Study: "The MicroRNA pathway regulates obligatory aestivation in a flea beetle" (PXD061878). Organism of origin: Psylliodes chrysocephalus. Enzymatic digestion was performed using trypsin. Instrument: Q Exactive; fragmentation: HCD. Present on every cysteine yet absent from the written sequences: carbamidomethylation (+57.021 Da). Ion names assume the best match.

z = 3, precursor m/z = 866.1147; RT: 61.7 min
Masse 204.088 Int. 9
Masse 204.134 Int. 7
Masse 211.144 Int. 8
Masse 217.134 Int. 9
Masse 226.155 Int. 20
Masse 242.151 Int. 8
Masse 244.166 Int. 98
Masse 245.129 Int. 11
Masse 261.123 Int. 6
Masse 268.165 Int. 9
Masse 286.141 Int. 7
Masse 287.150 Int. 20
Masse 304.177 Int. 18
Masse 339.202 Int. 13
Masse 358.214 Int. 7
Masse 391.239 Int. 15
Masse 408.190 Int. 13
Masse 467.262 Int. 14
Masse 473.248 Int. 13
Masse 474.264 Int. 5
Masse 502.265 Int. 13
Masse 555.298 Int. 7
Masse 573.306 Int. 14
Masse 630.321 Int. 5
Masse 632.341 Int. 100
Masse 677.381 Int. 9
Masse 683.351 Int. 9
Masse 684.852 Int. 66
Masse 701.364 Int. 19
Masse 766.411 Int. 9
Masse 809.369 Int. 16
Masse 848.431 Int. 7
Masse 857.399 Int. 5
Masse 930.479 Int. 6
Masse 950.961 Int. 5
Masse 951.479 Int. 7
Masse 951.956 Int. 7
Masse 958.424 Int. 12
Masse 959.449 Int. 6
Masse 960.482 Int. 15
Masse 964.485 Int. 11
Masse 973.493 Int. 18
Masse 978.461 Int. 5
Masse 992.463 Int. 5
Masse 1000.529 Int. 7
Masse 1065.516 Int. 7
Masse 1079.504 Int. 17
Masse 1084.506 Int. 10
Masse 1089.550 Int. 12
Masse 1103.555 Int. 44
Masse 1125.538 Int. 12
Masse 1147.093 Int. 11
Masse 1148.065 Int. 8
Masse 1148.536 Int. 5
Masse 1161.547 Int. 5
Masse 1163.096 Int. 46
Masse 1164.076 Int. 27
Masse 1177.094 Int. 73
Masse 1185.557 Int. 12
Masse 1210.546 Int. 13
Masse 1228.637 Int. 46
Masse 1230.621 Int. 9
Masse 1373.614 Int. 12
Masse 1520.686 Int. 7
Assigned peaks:
m/z 244.17: y2 +PK
m/z 391.24: y3 +F
m/z 1065.52: y9
m/z 684.85: y11++ +FR
m/z 960.48: y16++
m/z 1147.09: y19++ +PYL
m/z 304.18: b2 +FR
m/z 677.38: b5 +PYL
m/z 1000.53: b8 +PPE
m/z 1228.64: b10 +ID
m/z 766.41: b12++ +FR
m/z 973.49: b16++
m/z 1103.56: b18++ +PY
m/z 1177.09: b19++ +F
m/z 226.16: y2-H2O
m/z 951.48: y16-H2O++
m/z 951.96: y16-NH3++
m/z 1089.55: y18-H2O++
m/z 287.15: b2-NH3
m/z 964.49: b16-H2O++
m/z 211.14: LP internal
m/z 217.13: FP-CO internal
m/z 245.13: FP internal
m/z 261.12: PY internal
m/z 286.14: TSP internal
m/z 408.19: PYF internal
First choice: FRPYLPPEIDFRPETSPYFPK - 90%
Modifications: none
Molecular formula: C126H178N28O32
Monoisotopic mass: 2595.3162 Da
Precursor error: +2.3 ppm
Share of listed intensity explained: 53%
Bonds covered: 8 of 20
From protein: Obscurin (PSYICH_LOCUS8494, A0A9P0GFX6)
Protein positions: 3160-3180
Residues the ladder does not order: F1-R2, P3-L5, P6-E8, I9-D10, F11-R12, P13-S16, P17-Y18, P20-K21